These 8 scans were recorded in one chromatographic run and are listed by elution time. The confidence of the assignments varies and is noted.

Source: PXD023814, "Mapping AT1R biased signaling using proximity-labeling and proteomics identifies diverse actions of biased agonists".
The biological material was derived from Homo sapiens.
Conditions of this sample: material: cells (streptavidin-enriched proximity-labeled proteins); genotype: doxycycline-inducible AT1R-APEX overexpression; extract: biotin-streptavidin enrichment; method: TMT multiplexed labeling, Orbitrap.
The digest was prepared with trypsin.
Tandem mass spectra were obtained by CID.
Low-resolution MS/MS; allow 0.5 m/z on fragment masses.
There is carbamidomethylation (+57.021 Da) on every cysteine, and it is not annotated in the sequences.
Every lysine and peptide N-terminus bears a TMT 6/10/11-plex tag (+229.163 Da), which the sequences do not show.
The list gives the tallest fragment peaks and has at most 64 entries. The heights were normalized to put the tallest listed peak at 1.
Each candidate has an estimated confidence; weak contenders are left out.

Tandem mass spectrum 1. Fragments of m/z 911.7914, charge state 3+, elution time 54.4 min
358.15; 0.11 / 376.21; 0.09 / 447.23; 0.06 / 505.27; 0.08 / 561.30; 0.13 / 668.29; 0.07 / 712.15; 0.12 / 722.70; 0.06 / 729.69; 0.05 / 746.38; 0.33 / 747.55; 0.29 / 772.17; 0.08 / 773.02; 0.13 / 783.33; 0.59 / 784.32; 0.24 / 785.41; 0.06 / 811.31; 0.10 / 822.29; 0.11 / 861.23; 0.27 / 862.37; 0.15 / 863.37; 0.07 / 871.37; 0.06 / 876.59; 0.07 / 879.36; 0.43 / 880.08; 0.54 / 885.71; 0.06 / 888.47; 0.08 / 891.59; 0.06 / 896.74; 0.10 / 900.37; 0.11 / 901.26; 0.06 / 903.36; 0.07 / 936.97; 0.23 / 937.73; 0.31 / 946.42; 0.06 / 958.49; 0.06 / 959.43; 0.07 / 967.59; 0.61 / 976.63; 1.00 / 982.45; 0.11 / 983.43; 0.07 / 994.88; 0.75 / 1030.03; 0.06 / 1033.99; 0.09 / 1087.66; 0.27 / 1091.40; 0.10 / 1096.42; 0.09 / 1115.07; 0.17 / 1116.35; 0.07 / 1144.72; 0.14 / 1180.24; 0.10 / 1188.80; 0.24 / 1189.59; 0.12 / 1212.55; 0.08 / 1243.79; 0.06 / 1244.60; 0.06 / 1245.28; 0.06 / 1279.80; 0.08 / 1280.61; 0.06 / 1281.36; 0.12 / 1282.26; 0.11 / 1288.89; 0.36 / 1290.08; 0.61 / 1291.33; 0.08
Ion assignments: none
Peptide call: no reliable match
Neutral mass: 2732.352 Da

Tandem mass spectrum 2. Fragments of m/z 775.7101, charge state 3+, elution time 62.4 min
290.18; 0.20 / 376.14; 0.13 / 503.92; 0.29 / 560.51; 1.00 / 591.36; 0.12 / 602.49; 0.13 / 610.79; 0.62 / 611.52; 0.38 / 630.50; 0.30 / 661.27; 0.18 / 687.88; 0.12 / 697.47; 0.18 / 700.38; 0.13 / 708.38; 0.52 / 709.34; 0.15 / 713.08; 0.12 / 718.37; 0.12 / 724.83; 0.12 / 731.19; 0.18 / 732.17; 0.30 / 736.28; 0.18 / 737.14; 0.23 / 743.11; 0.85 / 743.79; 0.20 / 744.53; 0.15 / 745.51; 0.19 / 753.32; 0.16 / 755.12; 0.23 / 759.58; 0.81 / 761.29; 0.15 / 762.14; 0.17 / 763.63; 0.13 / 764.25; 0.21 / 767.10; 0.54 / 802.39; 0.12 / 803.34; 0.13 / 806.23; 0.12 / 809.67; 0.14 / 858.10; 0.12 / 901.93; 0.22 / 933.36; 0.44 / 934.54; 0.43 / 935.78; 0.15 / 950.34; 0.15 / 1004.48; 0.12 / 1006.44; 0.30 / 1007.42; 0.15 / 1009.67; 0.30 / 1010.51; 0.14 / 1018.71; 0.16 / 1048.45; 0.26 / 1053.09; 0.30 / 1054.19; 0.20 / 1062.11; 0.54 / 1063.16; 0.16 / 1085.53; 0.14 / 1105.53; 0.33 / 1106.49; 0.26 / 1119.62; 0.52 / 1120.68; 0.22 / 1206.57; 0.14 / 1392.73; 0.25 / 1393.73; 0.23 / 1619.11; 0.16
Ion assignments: 290.18 -> y3, 503.92 -> b7 2+, 560.51 -> b8 2+, 630.50 -> b10-H2O 2+, 687.88 -> b11-H2O 2+, 708.38 -> y7, 709.34 -> y7 isotope, 745.51 -> b12 2+, 802.39 -> b5, 809.67 -> b13 2+, 858.10 -> b14 2+, 901.93 -> b15 2+, 933.36 -> y9, 1006.44 -> b7, 1007.42 -> b7 isotope, 1009.67 -> b17-H2O 2+, 1018.71 -> b17 2+, 1048.45 -> y10, 1053.09 -> b18-H2O 2+, 1062.11 -> b18 2+, 1105.53 -> y11, 1106.49 -> y11 isotope, 1119.62 -> b8, 1120.68 -> b8 isotope, 1206.57 -> y12, 1392.73 -> b11, 1393.73 -> b11 isotope
Peptide call: DLQSEFGITGDPQPSSFSPS
How sure: 90%
Modified residues: only the fixed ones
Bonds covered: 12 of 19
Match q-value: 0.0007
Neutral mass: 2324.108 Da

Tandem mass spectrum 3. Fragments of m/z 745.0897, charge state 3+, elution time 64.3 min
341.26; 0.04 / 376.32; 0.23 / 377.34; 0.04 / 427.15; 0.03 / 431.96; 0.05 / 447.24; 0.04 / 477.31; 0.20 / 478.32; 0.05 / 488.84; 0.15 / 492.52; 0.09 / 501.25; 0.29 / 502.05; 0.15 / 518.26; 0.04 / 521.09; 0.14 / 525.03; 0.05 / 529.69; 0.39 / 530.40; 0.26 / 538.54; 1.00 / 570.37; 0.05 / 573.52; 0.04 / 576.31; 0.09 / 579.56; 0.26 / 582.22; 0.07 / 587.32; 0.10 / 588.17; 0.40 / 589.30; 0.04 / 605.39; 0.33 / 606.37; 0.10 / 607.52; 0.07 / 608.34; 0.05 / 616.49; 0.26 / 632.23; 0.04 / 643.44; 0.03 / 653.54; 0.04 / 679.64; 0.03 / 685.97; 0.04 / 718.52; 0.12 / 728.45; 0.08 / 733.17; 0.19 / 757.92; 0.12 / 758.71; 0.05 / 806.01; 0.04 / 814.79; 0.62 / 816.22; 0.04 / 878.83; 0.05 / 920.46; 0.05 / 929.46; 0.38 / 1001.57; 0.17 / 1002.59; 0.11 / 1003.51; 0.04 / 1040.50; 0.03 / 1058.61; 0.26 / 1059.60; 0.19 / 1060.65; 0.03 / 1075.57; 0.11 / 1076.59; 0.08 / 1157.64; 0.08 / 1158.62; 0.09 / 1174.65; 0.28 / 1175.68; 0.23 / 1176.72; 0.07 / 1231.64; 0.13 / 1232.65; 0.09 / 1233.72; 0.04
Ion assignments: 376.32 -> y1, 377.34 -> y1 isotope, 477.31 -> y2, 478.32 -> y2 isotope, 501.25 -> y6 2+, 529.69 -> b8-H2O 2+ or y7 2+, 538.54 -> b8 2+, 570.37 -> y8-H2O 2+, 576.31 -> b3, 579.56 -> y8 2+ or b9-H2O 2+, 587.32 -> y3-H2O, 588.17 -> b9 2+, 605.39 -> y3, 606.37 -> y3 isotope, 718.52 -> y4, 806.01 -> b13-H2O 2+, 814.79 -> b13 2+, 920.46 -> b15-H2O 2+, 929.46 -> b15 2+, 1001.57 -> y6, 1002.59 -> y6 isotope, 1058.61 -> y7, 1059.60 -> y7 isotope, 1076.59 -> b8, 1157.64 -> y8 or b9-H2O, 1158.62 -> b9-NH3
Peptide call: QFASQAN[Deamidated]VVGPWIQTK
How sure: 45%
Next best: QFASQ[Deamidated]ANVVGPWIQTK (30%); QFASQANVVGPWIQTK picked at isotope +1 (5%)
Neutral mass: 2232.247 Da

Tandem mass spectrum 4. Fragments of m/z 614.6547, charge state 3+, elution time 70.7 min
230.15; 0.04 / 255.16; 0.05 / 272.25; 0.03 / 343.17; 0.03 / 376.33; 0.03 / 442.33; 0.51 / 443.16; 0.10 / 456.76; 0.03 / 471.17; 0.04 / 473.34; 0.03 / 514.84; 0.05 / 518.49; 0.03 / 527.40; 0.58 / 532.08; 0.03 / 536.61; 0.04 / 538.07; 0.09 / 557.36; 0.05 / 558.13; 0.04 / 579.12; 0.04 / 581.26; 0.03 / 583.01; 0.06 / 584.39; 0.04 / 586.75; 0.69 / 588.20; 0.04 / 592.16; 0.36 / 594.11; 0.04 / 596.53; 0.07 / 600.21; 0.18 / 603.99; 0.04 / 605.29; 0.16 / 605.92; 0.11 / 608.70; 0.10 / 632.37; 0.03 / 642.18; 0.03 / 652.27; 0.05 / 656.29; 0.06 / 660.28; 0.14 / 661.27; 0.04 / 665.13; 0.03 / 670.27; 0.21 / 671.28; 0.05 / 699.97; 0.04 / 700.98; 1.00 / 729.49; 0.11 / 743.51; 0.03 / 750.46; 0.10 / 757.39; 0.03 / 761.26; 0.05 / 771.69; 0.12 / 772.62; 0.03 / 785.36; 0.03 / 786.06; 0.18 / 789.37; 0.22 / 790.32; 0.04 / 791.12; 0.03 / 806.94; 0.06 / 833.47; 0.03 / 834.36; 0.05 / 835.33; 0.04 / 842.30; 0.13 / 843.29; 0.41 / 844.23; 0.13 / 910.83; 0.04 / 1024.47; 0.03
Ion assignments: 343.17 -> b1, 442.33 -> y4, 443.16 -> y4 isotope, 527.40 -> y9 2+, 557.36 -> y5, 586.75 -> b8 2+, 592.16 -> y10 2+, 608.70 -> prec-H2O 3+, 652.27 -> y6-H2O, 656.29 -> y11 2+, 660.28 -> b4, 661.27 -> b4 isotope, 670.27 -> y6, 671.28 -> y6 isotope, 700.98 -> b10 2+, 729.49 -> b11 2+, 750.46 -> y13 2+, 786.06 -> b12 2+, 789.37 -> b5, 834.36 -> b13 2+
Peptide call: LTSEEVFDLDGIPR with a sodium ion in place of a proton (+21.982 Da); the site is not settled
How sure: 90%
Neutral mass: 1840.942 Da

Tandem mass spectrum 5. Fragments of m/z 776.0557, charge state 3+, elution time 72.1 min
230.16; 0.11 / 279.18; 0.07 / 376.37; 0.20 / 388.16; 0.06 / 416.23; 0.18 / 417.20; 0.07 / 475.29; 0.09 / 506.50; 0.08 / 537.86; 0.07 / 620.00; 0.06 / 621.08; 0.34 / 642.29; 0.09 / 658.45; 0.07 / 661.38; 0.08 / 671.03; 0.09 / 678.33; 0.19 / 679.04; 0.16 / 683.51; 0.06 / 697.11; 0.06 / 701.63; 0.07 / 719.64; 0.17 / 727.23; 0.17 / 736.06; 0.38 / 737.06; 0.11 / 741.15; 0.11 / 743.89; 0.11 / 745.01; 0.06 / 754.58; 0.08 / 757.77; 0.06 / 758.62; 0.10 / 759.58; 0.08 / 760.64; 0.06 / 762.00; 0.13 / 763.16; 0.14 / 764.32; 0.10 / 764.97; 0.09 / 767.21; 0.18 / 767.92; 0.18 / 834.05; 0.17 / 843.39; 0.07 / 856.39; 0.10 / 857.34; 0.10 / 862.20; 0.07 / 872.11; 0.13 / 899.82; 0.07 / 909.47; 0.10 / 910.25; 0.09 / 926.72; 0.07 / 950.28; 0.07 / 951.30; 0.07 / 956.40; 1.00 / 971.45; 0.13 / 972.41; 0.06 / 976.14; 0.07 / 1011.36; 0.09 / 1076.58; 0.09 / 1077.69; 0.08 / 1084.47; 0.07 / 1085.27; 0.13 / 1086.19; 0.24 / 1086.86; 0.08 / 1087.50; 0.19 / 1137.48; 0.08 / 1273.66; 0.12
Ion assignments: 376.37 -> y1, 416.23 -> b1, 475.29 -> y2, 621.08 -> y9 2+, 642.29 -> b3, 661.38 -> y4, 678.33 -> y10 2+, 719.64 -> b10 2+, 736.06 -> y11 2+, 767.92 -> b11-H2O 2+, 856.39 -> b5, 862.20 -> b13 2+, 926.72 -> b14 2+, 956.40 -> y15 2+, 971.45 -> b6, 972.41 -> b6 isotope, 976.14 -> b15 2+
Peptide call: WPEVDDDSIEDLGEVK and a sodium ion in place of a proton (+21.982 Da), position not fixed by the fragments
How sure: 90%
Neutral mass: 2325.145 Da

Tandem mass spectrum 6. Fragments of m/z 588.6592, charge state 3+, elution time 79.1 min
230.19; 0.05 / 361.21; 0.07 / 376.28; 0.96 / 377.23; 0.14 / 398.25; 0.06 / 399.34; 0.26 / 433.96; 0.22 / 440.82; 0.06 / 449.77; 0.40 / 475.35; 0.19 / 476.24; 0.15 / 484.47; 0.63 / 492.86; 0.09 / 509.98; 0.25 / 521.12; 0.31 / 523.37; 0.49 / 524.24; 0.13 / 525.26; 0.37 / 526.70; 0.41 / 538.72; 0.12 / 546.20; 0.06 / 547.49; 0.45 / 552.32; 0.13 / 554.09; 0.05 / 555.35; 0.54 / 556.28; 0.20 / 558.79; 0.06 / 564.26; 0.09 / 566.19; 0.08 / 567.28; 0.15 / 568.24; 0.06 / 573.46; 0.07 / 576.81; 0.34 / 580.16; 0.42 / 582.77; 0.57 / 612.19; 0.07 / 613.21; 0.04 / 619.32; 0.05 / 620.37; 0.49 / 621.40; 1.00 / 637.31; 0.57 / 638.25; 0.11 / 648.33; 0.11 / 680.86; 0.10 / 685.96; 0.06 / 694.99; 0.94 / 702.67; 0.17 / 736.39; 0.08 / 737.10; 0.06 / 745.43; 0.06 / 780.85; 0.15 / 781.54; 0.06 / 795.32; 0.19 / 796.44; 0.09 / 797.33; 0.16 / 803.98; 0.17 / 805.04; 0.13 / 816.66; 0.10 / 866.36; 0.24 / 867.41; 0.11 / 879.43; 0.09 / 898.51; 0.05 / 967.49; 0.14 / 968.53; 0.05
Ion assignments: 376.28 -> y1, 377.23 -> y1 isotope, 399.34 -> y5 2+, 433.96 -> b6 2+, 440.82 -> y6-H2O 2+, 449.77 -> y6 2+, 475.35 -> b7-H2O 2+, 484.47 -> b7 2+, 523.37 -> y2, 524.24 -> y2 isotope, 555.35 -> b8-H2O 2+, 558.79 -> y8 2+, 564.26 -> b8 2+, 580.16 -> y3, 582.77 -> prec-H2O 3+, 612.19 -> b10-H2O 2+, 619.32 -> y4-H2O, 621.40 -> b10 2+, 637.31 -> y4, 638.25 -> y4 isotope, 648.33 -> b4, 685.96 -> b11-H2O 2+, 694.99 -> b11 2+, 795.32 -> b5, 796.44 -> b5 isotope, 797.33 -> y5, 866.36 -> b6, 867.41 -> b6 isotope, 898.51 -> y6, 967.49 -> b7, 968.53 -> b7 isotope
Peptide call: SIFAFATCGGFK
How sure: 99%
Modified residues: only the fixed ones
Bonds covered: 8 of 11
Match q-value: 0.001
Neutral mass: 1762.956 Da

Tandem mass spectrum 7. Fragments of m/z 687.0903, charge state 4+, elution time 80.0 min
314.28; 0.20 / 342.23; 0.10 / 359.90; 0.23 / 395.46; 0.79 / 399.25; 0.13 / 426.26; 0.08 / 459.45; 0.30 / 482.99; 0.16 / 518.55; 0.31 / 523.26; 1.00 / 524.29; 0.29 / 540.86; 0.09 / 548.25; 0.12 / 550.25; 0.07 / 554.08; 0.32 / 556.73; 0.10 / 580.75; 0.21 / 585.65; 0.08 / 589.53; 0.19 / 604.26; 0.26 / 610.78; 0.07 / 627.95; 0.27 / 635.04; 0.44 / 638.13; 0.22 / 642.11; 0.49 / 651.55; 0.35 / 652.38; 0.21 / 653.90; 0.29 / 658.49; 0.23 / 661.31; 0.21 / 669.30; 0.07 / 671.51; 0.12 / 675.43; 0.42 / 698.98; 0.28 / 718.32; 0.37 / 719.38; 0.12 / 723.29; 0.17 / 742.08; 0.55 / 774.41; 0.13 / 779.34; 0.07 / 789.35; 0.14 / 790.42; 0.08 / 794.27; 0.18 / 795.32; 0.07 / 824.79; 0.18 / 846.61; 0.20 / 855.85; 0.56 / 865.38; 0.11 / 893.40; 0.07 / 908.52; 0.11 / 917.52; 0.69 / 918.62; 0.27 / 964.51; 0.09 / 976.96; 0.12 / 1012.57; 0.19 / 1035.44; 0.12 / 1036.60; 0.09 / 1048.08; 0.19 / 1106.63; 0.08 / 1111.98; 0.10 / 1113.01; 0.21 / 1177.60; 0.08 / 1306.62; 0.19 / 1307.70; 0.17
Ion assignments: 395.46 -> b6 2+, 426.26 -> y3, 523.26 -> y4, 524.29 -> y4 isotope, 548.25 -> b3, 658.49 -> b11 2+ or y14-H2O 2+, 661.31 -> b4, 718.32 -> b5, 719.38 -> b5 isotope, 723.29 -> y6, 789.35 -> b6, 790.42 -> b6 isotope, 794.27 -> y7, 795.32 -> y7 isotope, 865.38 -> y8, 917.52 -> b7, 918.62 -> b7 isotope, 976.96 -> b19 2+, 1111.98 -> b22 2+
Peptide call: CGTLGAQPDGEPAALAAAAAAEPPFY
How sure: 90%
Modified residues: only the fixed ones
Bonds covered: 10 of 25
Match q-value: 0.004
Neutral mass: 2744.332 Da

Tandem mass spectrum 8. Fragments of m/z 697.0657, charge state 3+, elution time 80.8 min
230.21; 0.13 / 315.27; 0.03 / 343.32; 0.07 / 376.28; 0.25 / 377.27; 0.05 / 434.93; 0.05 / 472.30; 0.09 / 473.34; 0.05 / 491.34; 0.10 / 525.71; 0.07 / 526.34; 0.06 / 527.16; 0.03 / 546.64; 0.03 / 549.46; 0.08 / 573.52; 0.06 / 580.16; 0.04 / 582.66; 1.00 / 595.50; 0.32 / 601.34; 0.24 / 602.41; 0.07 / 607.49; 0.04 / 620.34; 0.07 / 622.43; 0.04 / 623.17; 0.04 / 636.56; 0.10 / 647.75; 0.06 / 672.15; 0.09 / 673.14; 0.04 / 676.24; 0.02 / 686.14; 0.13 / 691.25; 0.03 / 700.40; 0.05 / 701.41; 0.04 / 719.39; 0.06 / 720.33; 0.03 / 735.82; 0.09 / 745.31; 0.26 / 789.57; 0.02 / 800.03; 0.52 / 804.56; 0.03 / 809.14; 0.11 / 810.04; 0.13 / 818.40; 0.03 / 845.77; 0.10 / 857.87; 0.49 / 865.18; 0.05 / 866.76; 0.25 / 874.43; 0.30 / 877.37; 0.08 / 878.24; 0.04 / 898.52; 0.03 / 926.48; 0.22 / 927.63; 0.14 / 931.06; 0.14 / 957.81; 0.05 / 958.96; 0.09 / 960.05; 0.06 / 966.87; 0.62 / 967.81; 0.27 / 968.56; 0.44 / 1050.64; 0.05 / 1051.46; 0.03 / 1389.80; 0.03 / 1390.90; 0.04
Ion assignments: none
Peptide call: unassigned
Neutral mass: 2088.175 Da